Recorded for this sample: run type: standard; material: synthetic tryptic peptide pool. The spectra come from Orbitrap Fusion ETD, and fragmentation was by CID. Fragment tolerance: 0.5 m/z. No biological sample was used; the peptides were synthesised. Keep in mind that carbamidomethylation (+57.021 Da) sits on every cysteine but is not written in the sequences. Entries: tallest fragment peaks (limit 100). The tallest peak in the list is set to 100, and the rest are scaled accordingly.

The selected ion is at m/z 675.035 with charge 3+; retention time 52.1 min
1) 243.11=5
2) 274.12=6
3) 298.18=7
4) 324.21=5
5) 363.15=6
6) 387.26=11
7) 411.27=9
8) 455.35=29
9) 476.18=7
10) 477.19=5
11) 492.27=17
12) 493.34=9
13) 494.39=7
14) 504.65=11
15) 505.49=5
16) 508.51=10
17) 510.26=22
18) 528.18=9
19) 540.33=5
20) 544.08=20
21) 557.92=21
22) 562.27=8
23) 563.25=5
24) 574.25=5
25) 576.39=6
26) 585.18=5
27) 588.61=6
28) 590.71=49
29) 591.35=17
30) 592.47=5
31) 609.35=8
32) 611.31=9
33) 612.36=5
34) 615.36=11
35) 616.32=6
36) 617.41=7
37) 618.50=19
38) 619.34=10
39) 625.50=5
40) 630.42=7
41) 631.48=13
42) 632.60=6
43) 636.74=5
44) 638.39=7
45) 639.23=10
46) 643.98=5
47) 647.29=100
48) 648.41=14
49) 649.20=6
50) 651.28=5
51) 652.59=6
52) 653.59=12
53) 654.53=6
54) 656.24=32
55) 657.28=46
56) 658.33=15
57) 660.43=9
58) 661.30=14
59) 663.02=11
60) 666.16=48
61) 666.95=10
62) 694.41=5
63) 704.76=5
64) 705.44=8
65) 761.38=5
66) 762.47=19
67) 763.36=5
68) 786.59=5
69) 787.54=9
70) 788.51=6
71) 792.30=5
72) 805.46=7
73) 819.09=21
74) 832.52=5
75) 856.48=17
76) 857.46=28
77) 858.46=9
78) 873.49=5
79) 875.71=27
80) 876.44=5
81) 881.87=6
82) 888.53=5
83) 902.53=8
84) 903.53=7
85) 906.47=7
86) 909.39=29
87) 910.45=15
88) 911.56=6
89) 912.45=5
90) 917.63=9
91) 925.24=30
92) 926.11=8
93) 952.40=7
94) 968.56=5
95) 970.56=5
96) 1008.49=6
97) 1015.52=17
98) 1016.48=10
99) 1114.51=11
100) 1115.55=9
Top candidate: AFIVHGYGGLVFM[Oxidation]DLLVR 99%
Molecular formula: C96H147N23O23S
Monoisotopic mass: 2022.0761 Da
Cleavages seen: 9 of 17
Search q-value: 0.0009
Measured neutral mass: 2022.083 Da
Stretches of unproven order: A1-Y7, D14-L15
Peak annotations:
274.12,y2
387.26,y3
615.36,y5
909.39,y7
455.35,y7^2
1008.49,y8
618.50,y11^2
902.53,b9
1015.52,b10
508.51,b10^2
1114.51,b11
557.92,b11^2
631.48,b12^2
819.09,b15^2
875.71,b16^2
925.24,b17^2
762.47,y6 or b14^2
616.32,y5 13C
910.45,y7 13C
1016.48,b10 13C
1115.55,b11 13C